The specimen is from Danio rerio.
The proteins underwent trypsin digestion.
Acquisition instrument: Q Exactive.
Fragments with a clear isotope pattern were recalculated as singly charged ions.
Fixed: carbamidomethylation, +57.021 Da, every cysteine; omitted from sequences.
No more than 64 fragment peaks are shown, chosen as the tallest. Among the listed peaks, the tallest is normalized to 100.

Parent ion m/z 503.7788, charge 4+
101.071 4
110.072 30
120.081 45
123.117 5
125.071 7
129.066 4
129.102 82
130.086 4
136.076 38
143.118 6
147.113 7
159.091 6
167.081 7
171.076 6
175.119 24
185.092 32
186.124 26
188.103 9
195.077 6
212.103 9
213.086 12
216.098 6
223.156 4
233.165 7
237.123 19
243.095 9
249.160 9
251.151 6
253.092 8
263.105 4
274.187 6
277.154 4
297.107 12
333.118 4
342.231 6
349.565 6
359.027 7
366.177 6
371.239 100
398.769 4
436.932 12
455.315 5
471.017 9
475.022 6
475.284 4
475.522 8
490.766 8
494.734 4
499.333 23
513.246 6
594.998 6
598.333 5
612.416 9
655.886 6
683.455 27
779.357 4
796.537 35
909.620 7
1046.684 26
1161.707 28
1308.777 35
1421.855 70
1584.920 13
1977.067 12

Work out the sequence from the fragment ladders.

Precursor m/z = 503.7788, charge = 4+, neutral mass = 2011.086 Da.

y fragments, read from the C-terminus, starting with one water and one proton (19.018):
y1 175.119: +156.101 = R
y2 274.187: +99.068 = V
y3 371.239: +97.052 = P
y4 499.333: +128.094 = K
y5 612.416: +113.083 = L/I
y6 683.455: +71.039 = A
y7 796.537: +113.082 = L/I
y8 909.620: +113.083 = L/I
y9 1046.684: +137.064 = H
y10 1161.707: +115.023 = D
y11 1308.777: +147.070 = F
y12 1421.855: +113.078 = L/I
y13 1584.920: +163.065 = Y
Interval from the last y ion to the full peptide (MH+): 427.17 = a gap (residues unknown)

Together the steps give [427.17]YLFDHLLALKPVR, with each open stretch written as its mass. Any L could be I.

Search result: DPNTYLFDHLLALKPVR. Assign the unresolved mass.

DPNT weighs 427.170, for the gap of 427.17.
Calculated mass 2011.089 Da; observed 2011.086 Da.

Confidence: firm, 99%
Peaks accounted for:
175.119,y1
274.187,y2
371.239,y3
186.124,y3 2+
499.333,y4
612.416,y5
683.455,y6
342.231,y6 2+
796.537,y7
398.769,y7 2+
909.620,y8
455.315,y8 2+
1046.684,y9
349.565,y9 3+
1161.707,y10
1308.777,y11
436.932,y11 3+
1421.855,y12
1584.920,y13
475.022,y16 4+
213.086,b2
195.077,b2-H2O
185.092,a2
188.103,internal NT-CO
212.103,internal PN
216.098,internal NT
223.156,internal HL-CO
249.160,internal YL-CO
251.151,internal HL
253.092,internal DH
263.105,internal FD
277.154,internal YL
366.177,internal DHL
513.246,internal LFDH
110.072,immonium H
120.081,immonium F
136.076,immonium Y